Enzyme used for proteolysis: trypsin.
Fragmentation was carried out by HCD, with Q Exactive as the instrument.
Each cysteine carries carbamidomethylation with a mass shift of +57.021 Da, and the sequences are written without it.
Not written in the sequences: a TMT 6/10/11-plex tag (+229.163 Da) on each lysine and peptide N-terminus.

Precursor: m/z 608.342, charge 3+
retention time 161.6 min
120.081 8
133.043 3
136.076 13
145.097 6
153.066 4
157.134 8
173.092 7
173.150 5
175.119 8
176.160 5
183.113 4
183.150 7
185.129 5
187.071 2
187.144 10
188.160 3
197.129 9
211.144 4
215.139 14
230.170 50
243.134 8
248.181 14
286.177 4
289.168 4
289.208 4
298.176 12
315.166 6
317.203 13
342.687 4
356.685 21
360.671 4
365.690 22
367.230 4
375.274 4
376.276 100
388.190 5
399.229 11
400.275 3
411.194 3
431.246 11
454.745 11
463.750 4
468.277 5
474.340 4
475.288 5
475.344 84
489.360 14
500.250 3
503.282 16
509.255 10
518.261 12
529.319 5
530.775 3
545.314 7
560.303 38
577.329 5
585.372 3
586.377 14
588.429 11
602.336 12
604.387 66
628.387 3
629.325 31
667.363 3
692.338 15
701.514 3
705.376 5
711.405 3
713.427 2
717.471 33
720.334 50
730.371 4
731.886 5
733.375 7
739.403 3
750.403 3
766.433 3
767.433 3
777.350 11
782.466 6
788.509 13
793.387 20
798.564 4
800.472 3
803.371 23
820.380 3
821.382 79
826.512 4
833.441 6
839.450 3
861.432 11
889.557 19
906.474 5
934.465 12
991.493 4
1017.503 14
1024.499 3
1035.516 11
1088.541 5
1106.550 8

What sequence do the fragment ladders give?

Charge 3+ and m/z 608.342 put the neutral mass of the precursor at 1822.004 Da.

y fragments, read from the C-terminus, starting with one water and one proton (19.018):
y1 376.276: +357.258 = K(+229.16)
y2 475.344: +99.068 = V
y3 604.387: +129.043 = E
y4 717.471: +113.084 = L/I
y5 788.509: +71.038 = A
y6 889.557: +101.048 = T
MH+ exceeds the last y ion by 933.45, corresponding to a gap of unknown composition

b series | from N-terminus | start H+ (1.007):
b1 317.203: +316.196 = S with the terminal +229.16
b2 503.282: +186.079 = W
b3 560.303: +57.021 = G
b4 720.334: +160.031 = C(+57.02)
b5 821.382: +101.048 = T
b6 934.465: +113.083 = L/I
b7 1035.516: +101.051 = T
b8 1106.550: +71.034 = A

With a calculated mass of 1822.006 Da, SWGCTITALEVK is the matched peptide. These steps cannot tell L from I.

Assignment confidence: 99%
Fragment annotation: 133.04 = C(cam) immonium | 145.10 = int TA-CO | 157.13 = int AL-CO | 173.09 = int TA | 185.13 = int AL | 187.14 = int TI-CO | 197.13 = int TI-H2O | 215.14 = int TI | 230.17 = tag ion | 243.13 = int LE | 286.18 = int ITA | 289.21 = a1 | 317.20 = b1 | 376.28 = y1 | 475.29 = a2 | 475.34 = y2 | 503.28 = b2 | 560.30 = b3 | 586.38 = y3-H2O | 602.34 = precursor-H2O+++ | 604.39 = y3 | 692.34 = a4 | 717.47 = y4 | 720.33 = b4 | 788.51 = y5 | 793.39 = a5 | 803.37 = b5-H2O | 821.38 = b5 | 889.56 = y6 | 906.47 = a6 | 934.47 = b6 | 1017.50 = b7-H2O | 1035.52 = b7 | 1088.54 = b8-H2O | 1106.55 = b8